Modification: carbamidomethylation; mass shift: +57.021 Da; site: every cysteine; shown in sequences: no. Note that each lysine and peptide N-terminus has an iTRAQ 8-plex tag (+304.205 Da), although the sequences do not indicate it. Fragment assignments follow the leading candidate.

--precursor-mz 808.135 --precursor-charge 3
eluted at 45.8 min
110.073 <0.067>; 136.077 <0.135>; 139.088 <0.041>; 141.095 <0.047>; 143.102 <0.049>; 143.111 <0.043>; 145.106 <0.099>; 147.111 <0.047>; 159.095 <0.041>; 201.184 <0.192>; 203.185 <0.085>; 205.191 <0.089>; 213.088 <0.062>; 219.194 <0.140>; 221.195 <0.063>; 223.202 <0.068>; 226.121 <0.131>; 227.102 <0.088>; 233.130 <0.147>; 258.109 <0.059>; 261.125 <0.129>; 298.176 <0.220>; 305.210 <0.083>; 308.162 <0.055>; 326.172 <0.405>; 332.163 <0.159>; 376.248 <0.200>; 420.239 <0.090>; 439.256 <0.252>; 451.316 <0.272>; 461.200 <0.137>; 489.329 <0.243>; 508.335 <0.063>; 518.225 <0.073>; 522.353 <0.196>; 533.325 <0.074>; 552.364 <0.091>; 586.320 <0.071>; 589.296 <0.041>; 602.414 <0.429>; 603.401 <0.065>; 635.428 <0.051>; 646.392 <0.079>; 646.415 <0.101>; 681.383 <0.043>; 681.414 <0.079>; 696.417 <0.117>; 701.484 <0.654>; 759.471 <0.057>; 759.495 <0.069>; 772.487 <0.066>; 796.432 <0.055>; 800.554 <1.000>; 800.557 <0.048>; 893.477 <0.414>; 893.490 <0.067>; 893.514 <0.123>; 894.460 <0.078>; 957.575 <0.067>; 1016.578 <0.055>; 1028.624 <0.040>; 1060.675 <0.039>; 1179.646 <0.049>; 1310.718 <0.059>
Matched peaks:
451.316: y1
552.364: y2
681.414: y3
796.432: y4
893.490: y5
376.248: b1
489.329: b2
602.414: b3
701.484: b4
800.554: b5
1060.675: b7
258.109: AEG internal
326.172: IPD internal
461.200: PYAE internal
518.225: PYAEG internal
136.077: imm Y
305.210: tag ion
Proposed peptide: ALIVVPYAEGVIPDETK (99%)
Modified residues: only the fixed ones
Monoisotopic mass: 2421.3980 Da
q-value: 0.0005
Source protein: RRM domain-containing protein (SRSF11, A0ABI7ZIV3)
Residues: 103-119
Taxon: Felis catus
Measured neutral mass: 2421.383 Da

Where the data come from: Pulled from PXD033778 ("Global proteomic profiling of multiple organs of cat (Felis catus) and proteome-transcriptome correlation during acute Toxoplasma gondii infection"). Organism of origin: Felis catus. Sample details: time: 7 days post-infection. For digestion, trypsin was used. Measured on TripleTOF 5600.